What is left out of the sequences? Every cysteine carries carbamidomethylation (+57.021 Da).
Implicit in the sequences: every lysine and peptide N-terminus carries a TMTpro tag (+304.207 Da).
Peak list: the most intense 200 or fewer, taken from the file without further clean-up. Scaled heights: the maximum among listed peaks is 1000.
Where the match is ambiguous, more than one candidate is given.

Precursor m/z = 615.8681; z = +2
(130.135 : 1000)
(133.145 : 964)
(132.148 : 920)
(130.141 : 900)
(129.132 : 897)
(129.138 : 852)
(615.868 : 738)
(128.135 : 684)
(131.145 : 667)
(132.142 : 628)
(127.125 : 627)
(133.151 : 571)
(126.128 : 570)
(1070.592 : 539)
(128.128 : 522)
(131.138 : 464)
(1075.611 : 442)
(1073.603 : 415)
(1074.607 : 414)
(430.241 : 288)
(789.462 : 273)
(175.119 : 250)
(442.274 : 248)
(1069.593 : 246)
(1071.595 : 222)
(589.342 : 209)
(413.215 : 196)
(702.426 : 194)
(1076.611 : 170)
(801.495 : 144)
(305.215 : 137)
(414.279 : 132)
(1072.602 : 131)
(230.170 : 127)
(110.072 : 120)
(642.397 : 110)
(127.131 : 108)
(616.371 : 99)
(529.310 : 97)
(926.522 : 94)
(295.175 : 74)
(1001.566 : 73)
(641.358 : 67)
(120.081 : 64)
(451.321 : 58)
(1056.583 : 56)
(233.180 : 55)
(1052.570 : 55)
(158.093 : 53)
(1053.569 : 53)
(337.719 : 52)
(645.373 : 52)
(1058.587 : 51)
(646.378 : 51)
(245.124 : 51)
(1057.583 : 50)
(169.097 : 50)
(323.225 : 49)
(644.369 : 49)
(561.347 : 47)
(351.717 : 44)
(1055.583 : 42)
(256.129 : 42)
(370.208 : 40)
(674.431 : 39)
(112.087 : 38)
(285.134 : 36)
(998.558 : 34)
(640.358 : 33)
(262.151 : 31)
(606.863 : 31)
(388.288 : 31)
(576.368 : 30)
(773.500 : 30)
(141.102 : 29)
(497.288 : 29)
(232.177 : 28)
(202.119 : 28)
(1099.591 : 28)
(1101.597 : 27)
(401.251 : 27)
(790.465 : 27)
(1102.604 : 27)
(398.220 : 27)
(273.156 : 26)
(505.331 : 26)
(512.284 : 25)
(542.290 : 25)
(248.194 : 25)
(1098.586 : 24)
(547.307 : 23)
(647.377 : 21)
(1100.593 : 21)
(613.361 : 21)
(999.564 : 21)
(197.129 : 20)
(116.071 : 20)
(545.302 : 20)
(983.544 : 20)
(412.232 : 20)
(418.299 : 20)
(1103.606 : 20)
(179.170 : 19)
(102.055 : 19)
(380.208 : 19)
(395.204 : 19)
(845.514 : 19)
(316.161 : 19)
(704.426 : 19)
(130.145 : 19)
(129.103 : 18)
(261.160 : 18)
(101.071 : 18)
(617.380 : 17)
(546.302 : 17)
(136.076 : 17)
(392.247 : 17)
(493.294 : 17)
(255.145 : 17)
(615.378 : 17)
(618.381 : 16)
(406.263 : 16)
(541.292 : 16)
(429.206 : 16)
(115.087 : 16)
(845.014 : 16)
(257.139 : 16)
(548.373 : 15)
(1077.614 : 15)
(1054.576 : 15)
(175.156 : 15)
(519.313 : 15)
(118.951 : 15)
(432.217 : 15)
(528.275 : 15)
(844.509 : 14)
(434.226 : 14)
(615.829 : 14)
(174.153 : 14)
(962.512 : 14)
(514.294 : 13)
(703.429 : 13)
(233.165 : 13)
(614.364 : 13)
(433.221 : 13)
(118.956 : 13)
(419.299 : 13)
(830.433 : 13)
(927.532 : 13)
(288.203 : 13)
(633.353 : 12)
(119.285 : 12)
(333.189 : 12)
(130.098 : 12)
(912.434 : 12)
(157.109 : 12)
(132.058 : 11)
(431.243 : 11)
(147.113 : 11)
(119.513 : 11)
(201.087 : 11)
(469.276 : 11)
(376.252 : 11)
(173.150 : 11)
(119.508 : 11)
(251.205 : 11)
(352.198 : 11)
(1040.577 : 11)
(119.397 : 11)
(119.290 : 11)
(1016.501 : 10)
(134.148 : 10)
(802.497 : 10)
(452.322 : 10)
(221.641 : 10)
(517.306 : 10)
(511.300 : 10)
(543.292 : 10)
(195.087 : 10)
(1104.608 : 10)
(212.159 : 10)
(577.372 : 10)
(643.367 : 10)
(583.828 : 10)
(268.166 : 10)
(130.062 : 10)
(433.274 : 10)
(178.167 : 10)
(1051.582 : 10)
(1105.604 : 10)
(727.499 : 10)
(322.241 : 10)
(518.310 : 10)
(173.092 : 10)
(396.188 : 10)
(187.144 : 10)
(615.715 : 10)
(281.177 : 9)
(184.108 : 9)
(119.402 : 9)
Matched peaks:
mz,ion
175.119,y1+ +R
262.151,y2+ +S
333.189,y3+ +A
430.241,y4+ +P
529.310,y5+ +V
642.397,y6+ +I
789.462,y7+ +F
442.274,b1+ +H
589.342,b2+ +F
702.426,b3+ +I
801.495,b4+ +V
401.251,b4++
157.109,y1-H2O+
158.093,y1-NH3+
245.124,y2-NH3+
316.161,y3-NH3+
412.232,y4-H2O+
413.215,y4-NH3+
511.300,y5-H2O+
512.284,y5-NH3+
392.247,b4-H2O++
414.279,a1+
561.347,a2+
674.431,a3+
773.500,a4+
606.863,prec-H2O++
615.868,prec++
256.129,int. PAS
268.166,int. VPA
110.072,imm(H)
112.087,imm(R-NH3)
120.081,imm(F)
305.215,intact tag
126.128,reporter ion
127.125,reporter ion
127.131,reporter ion
128.128,reporter ion
128.135,reporter ion
129.132,reporter ion
129.138,reporter ion
130.135,reporter ion
130.141,reporter ion
130.145,reporter ion
131.138,reporter ion
131.145,reporter ion
132.142,reporter ion
132.148,reporter ion
133.145,reporter ion
133.151,reporter ion
134.148,reporter ion
431.243,y4+ 13C
616.371,prec++ 13C
703.429,b3+ 13C
790.465,y7+ 13C
802.497,b4+ 13C
Candidates, best first:
1. HFIVPASR	50%
2. HFLVPASR	50%
Mass alone cannot separate the I and L versions.

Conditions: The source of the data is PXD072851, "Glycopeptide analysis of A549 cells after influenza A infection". Sample conditions: organism: Homo sapiens; influenza A virus; strain: A549; material: cells; fraction: F13. The peptides come from proteins digested with trypsin. Note that fragmentation was by HCD.